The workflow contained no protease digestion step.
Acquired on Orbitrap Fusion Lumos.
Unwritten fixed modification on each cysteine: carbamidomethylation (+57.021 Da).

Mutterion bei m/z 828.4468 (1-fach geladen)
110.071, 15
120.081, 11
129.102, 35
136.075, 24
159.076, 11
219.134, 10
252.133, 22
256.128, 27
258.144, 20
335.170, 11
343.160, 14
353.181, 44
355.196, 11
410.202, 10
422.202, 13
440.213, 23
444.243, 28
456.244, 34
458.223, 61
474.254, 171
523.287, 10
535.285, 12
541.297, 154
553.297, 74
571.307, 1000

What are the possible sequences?
SAVPPGTSL - very strong

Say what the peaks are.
{"571.307": "y6", "474.254": "y5", "553.297": "y6-H2O", "353.181": "internal-PPGT", "456.244": "y5-H2O", "256.128": "internal-PGT", "440.213": "internal-PPGTS", "252.133": "internal-PPG", "258.144": "b3", "343.160": "internal-PGTS", "159.076": "b2", "355.196": "b4", "219.134": "y2"}